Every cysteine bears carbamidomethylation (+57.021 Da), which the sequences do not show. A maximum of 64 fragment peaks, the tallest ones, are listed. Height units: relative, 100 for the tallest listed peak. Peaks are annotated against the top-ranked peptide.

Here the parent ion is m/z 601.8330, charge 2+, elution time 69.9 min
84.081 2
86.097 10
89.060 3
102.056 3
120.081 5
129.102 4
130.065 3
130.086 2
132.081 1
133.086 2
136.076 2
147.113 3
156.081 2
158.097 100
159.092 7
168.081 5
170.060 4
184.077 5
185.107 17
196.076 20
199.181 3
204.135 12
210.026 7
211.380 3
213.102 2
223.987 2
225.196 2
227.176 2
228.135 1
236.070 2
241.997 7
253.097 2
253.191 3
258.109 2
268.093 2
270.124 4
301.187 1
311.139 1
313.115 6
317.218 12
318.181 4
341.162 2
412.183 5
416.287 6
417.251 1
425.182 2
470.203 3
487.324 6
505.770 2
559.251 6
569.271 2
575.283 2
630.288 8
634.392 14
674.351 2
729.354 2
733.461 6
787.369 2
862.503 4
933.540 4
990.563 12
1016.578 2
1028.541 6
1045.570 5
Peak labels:
147.113,y1
204.135,y2
317.218,y3
416.287,y4
487.324,y5
634.392,y6
733.461,y7
862.503,y8
933.540,y9
990.563,y10
213.102,b1
270.124,b2
341.162,b3
470.203,b4
569.271,b5
129.102,y1-18
130.086,y1-17
185.107,a1
258.109,GAE internal
318.181,VFA internal
417.251,VFAV internal
84.081,imm. K-17
86.097,imm. L/I
102.056,imm. E
120.081,imm. F
159.092,imm. W
Match: [Delta:H(2)C(2)]-WGAEVFAVLGK
Estimated confidence: 80%
Competing matches: none of these (20%)
Observed mass: 1201.651 Da

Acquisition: Source organism: Synechocystis sp. PCC 6803 substr. GT-I. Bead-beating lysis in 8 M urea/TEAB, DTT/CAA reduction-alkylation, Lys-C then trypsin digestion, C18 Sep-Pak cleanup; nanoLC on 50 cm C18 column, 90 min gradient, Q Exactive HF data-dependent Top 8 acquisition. Sample details: strain: PCC 6803 substrain GT-I; material: cells; medium: BG-11; setting: turbidostat photobioreactor, artificial day-night light regime, 7% CO2. The proteins underwent trypsin digestion. Instrument = Q Exactive HF; fragmentation = HCD.